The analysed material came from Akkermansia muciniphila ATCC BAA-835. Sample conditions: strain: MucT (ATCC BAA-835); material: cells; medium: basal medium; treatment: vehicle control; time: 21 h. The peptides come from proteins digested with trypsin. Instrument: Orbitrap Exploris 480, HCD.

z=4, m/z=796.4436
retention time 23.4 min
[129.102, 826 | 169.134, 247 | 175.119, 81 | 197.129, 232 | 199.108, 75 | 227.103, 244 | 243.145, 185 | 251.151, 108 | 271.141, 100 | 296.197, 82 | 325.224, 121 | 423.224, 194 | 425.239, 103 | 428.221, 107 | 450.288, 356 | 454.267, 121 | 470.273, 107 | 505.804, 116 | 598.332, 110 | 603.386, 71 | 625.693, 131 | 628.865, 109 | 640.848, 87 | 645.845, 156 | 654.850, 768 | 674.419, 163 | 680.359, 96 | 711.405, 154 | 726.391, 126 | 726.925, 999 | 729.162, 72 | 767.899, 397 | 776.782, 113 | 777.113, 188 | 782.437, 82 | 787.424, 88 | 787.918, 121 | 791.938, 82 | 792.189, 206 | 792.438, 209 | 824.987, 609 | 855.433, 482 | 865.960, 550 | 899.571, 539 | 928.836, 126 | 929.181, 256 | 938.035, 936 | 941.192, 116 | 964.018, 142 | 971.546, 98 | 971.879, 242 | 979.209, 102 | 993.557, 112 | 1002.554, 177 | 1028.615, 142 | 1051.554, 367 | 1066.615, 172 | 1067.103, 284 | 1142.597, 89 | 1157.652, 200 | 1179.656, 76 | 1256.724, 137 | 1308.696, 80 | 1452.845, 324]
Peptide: GGGVKAQQEPVKEPEPVPVVEEPKATLITR
Confidence: 99%
Other possibilities: -
Precursor mass error: +3.3 ppm; Intensity explained: 83%; Cleavages seen: 17 of 29; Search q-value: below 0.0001; Protein: Translation initiation factor IF-2 (infB, B2UQQ3); Position in protein: 155-184; Taxon: Akkermansia muciniphila
Peak annotations:
169.134	int(PV-CO)
175.119	y(1)
197.129	int(PV)
199.108	int(EP-CO)
227.103	int(EP)
243.145	a(4)
271.141	b(4)
296.197	int(VPV)
325.224	int(PVK)
423.224	int(PEPV)
425.239	int(PVVE)
428.221	b(9)++
450.288	y(8)++
454.267	int(EPVK)
470.273	b(6)
505.804	y(9)-H2O++
598.332	b(7)
603.386	y(5)
625.693	y(17)+++
628.865	y(11)++
645.845	b(13)-H2O++
654.850	b(13)++
674.419	y(6)
680.359	int(PVKEPE)
711.405	y(19)+++
726.391	b(8)
726.925	y(13)++
767.899	b(15)++
776.782	y(21)+++
777.113	y(21)+++ M+1
791.938	precursor-H2O++++
792.189	precursor-NH3++++
792.438	precursor-NH3++++ M+1
824.987	y(15)++
855.433	b(9)
865.960	b(17)++
899.571	y(8)
938.035	y(17)++
964.018	b(19)++
971.546	y(26)+++
971.879	y(26)+++ M+1
993.557	y(18)-H2O++
1002.554	y(18)++
1028.615	y(9)
1051.554	b(11)
1142.597	b(22)++
1157.652	y(10)
1179.656	b(12)
1256.724	y(11)
1308.696	b(13)
1452.845	y(13)